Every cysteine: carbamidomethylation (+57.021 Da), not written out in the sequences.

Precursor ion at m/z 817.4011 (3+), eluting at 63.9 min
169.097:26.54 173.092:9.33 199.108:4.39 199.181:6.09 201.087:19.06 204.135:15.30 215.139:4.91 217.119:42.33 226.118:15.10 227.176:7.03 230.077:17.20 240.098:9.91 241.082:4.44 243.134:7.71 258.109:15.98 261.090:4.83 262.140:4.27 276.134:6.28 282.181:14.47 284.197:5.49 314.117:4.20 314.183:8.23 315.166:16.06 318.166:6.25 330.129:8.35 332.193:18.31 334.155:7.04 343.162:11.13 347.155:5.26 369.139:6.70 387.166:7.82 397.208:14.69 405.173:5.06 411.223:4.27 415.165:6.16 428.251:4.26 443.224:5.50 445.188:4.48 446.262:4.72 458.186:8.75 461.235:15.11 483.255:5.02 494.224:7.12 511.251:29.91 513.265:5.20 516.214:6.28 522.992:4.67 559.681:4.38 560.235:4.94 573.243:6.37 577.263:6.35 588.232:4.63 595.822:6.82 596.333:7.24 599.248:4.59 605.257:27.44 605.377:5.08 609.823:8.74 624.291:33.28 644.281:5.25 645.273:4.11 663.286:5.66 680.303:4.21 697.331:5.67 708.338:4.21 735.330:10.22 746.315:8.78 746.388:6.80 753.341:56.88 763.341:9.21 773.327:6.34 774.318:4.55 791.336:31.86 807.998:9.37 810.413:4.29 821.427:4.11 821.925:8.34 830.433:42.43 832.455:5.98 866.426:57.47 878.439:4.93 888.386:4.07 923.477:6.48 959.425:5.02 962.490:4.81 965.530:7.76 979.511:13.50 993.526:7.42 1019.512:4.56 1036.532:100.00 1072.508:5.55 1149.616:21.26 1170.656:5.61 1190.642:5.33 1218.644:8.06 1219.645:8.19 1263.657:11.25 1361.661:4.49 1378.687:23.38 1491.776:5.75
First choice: AEEQFWPALN[+0.9840]NIGLIEYEQGK (likely, 80%); else AEEQFWPALNN[+0.9840]IGLIEYEQGK (long shot, 20%)
Too few site-determining ions to place the modification firmly.
Measured neutral mass: 2449.181 Da
Annotated peaks (best match):
| m/z | ion |
|---|---|
| 169.097 | PA internal |
| 173.092 | a2 |
| 199.181 | LI-CO internal |
| 201.087 | b2 |
| 204.135 | y2 |
| 215.139 | IE-CO internal |
| 227.176 | LI internal |
| 230.077 | N[+0.9840]N internal |
| 240.098 | EQ-H2O internal |
| 243.134 | IE internal |
| 258.109 | EQ internal |
| 276.134 | QF internal |
| 282.181 | PAL internal |
| 284.197 | IGL internal |
| 314.183 | y3-H2O |
| 315.166 | y3-NH3 |
| 330.129 | b3 |
| 332.193 | y3 |
| 334.155 | FW internal |
| 343.162 | LN[+0.9840]N internal |
| 397.208 | PALN[+0.9840] internal |
| 443.224 | y4-H2O |
| 458.186 | b4 |
| 461.235 | y4 |
| 511.251 | PALN[+0.9840]N internal |
| 577.263 | a5 |
| 588.232 | b5-NH3 |
| 605.257 | b5 |
| 735.330 | y6-H2O |
| 746.388 | y13^2 |
| 753.341 | y6 |
| 763.341 | a6 |
| 773.327 | b6-H2O |
| 791.336 | b6 |
| 821.427 | y15-H2O^2 |
| 821.925 | y15-NH3^2 |
| 830.433 | y15^2 |
| 866.426 | y7 |
| 888.386 | b7 |
| 923.477 | y16^2 |
| 959.425 | b8 |
| 962.490 | y8-NH3 |
| 979.511 | y8 |
| 1019.512 | y9-NH3 |
| 1036.532 | y9 |
| 1072.508 | b9 |
| 1149.616 | y10 |
| 1263.657 | y11 |
| 1361.661 | y12-NH3 |
| 1378.687 | y12 |
| 1491.776 | y13 |

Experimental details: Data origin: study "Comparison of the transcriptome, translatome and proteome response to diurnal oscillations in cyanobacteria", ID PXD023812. The sample was prepared from Synechocystis sp. PCC 6803 substr. GT-I. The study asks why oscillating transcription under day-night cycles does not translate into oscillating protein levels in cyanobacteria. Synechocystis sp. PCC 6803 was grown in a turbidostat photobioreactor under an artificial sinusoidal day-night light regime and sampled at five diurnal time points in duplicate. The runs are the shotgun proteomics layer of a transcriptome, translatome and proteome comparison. Conditions of this sample: strain: PCC 6803 substrain GT-I; material: cells; medium: BG-11; setting: turbidostat photobioreactor, artificial day-night light regime, 7% CO2. Proteolysis: trypsin. Which instrument and fragmentation? Q Exactive HF and HCD.